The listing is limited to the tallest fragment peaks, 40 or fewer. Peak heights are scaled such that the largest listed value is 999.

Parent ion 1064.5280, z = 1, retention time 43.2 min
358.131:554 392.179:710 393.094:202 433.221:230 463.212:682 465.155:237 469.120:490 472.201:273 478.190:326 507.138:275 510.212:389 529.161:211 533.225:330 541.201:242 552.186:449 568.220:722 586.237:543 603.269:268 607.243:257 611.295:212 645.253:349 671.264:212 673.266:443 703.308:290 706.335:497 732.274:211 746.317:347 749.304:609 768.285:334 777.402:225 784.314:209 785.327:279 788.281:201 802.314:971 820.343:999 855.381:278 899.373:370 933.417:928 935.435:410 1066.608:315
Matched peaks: 358.131 -> b3; 586.237 -> b5; 749.304 -> b6; 820.343 -> b7; 933.417 -> b8; 568.220 -> b5-H2O; 732.274 -> b6-NH3; 802.314 -> b7-H2O; 392.179 -> internal-LDY; 463.212 -> internal-LDYA; 472.201 -> internal-ENLD
Top candidate: NENLDYAIL
How sure: 0.99
Could also be: none
Mods: none; Mass error: +2.0 ppm; Cleavages seen: 5 of 8; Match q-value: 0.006; Protein match: Serine protease FAM111B (FAM111B, Q6SJ93); Position in protein: 540-548

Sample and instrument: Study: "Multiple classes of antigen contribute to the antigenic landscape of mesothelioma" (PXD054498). The sample was sourced from Homo sapiens. Conditions of this sample: material: pleural effusion cells; clinical group: epithelioid malignant pleural mesothelioma; extract: HLA class I peptides (W6/32 immunoprecipitation). Was there a digestion step? No, the peptides were measured without protease treatment. The measurements were made on Bruker Daltonics timsTOF series.